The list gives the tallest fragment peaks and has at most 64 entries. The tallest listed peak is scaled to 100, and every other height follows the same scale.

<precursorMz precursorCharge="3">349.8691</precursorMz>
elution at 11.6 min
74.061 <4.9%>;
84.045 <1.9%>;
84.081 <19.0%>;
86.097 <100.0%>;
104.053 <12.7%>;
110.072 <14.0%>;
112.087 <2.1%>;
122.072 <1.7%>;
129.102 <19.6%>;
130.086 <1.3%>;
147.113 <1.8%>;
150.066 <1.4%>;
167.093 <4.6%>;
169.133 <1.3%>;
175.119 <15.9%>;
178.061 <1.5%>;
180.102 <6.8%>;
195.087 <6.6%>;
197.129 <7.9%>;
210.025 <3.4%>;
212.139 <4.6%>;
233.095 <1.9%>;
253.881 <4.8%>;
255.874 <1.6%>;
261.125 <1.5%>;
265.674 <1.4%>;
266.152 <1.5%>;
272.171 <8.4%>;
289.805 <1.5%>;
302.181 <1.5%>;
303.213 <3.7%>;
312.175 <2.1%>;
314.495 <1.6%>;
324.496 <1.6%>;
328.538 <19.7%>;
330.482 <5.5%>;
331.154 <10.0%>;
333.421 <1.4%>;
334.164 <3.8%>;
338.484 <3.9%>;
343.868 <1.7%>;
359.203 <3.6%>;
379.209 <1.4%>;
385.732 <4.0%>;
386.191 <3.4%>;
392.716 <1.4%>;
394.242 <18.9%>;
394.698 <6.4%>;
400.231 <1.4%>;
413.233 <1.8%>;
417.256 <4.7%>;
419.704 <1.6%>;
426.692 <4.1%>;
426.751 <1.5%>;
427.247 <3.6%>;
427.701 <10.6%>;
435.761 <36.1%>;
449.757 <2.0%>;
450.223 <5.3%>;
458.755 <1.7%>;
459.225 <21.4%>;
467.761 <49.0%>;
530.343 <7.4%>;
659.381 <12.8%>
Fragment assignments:
74.061,y1(2+)
84.081,K-NH3 immonium
86.097,L/I immonium
104.053,M immonium
112.087,R-NH3 immonium
129.102,y1-H2O
130.086,y1-NH3
147.113,y1
197.129,b2-CH4SO
261.125,b2
265.674,y4(2+)
312.175,y8(3+)
328.538,precursor-CH4SO(3+)
343.868,precursor-H2O(3+)
385.732,y7-NH3(2+)
394.242,y7(2+)
400.231,y3-NH3
417.256,y3
435.761,y8-CH4SO(2+)
458.755,y8-H2O(2+)
467.761,y8(2+)
530.343,y4
Proposed peptide: LM[Oxidation]GISIRNK, 80%
Measured neutral mass: 1046.585 Da

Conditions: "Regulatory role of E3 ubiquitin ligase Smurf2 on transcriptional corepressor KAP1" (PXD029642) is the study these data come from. The sample derives from Homo sapiens. Conditions of this sample: strain: HEK293T; material: cells; genotype: FLAG-KAP1 overexpression. Digestion protease: trypsin. Recorded with HCD fragmentation (instrument: Q Exactive).